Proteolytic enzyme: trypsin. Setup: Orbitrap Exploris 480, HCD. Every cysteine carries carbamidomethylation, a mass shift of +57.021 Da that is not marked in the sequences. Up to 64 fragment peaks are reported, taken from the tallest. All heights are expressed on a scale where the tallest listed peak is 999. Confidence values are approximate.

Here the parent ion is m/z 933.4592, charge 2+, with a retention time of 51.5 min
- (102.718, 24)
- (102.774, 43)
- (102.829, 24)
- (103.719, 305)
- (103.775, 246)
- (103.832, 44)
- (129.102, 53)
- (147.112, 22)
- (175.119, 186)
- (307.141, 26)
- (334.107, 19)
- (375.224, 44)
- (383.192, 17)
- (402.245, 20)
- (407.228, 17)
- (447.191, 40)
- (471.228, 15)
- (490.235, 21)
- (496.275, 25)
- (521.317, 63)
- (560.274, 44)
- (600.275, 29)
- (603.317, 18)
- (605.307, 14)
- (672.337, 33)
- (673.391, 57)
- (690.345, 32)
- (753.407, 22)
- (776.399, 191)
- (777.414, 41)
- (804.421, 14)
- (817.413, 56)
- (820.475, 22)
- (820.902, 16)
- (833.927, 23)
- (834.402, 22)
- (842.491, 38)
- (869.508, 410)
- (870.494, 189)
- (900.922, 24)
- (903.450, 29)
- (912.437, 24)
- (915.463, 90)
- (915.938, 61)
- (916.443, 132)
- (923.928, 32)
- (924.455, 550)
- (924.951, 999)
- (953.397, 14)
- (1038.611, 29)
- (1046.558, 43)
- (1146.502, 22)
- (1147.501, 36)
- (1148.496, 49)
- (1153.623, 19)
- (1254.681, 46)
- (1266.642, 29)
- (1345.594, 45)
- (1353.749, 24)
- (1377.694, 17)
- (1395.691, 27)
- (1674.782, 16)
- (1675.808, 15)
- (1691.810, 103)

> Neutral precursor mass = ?
(m/z − 1.00728) × 2 = 1864.904 Da.

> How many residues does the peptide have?
16 residues.

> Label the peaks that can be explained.
y1: 175.119
y4: 521.317
y7: 820.475
y9: 1046.558
y10++: 605.307
y11: 1266.642
y12: 1395.691
y13++: 776.399
y14++: 833.927
b4: 471.228
b5: 600.275
b12: 1345.594
b15: 1691.810
y12-H2O: 1377.694
b15-NH3: 1674.782
prec-H2O++: 924.455
prec-NH3++: 924.951

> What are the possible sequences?
QADREGYPEVAEAFKR
How sure: 0.99

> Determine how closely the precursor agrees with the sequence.
-1.6 ppm, based on a calculated m/z of 933.4607.

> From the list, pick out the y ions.
y1, y4, y7, y9, y10, y11, y12, y13 and y14.

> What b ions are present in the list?
b4, b5, b12 and b15.

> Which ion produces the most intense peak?
What appears at m/z 924.951 is prec-NH3++, namely the whole peptide after loss of ammonia.